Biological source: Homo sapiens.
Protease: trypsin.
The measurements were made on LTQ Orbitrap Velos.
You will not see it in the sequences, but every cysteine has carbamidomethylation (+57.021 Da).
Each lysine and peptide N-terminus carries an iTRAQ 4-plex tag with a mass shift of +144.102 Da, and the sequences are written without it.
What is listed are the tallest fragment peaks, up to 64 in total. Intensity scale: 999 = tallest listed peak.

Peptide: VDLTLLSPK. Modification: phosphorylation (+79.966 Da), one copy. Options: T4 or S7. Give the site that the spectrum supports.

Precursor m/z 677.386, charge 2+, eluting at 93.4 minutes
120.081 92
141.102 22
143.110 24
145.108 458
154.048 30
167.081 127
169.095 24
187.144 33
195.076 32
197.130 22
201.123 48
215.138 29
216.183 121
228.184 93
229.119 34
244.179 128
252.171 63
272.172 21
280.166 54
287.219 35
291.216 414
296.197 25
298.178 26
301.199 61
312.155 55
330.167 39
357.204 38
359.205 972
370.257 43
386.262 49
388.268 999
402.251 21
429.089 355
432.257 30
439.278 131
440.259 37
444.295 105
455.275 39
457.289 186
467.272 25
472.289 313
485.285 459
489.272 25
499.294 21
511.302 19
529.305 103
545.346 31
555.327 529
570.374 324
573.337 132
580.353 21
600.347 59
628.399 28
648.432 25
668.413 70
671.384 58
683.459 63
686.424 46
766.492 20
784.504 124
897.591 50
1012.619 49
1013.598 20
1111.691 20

S7 is the site: VDLTLLS[Phospho]PK. The site that agrees with b4 at 573.337 and b5 at 686.424 is S7 and not T4.

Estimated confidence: secure
Fragment matches:
145.108: tag ion
187.144: internal LT-CO
197.130: internal LT-H2O
201.123: internal DL-CO
215.138: internal LT
216.183: a1
229.119: internal DL
244.179: b1
291.216: y1
312.155: internal DLT-H2O
330.167: internal DLT
359.205: b2
370.257: y2-H2O
388.268: y2
444.295: a3
457.289: y3-H3PO4
472.289: b3
545.346: a4
555.327: b4-H2O
570.374: y4-H3PO4
573.337: b4
628.399: precursor-H3PO4²⁺
668.413: b5-H2O
683.459: y5-H3PO4
686.424: b5
784.504: y6-H3PO4
897.591: y7-H3PO4
1012.619: y8-H3PO4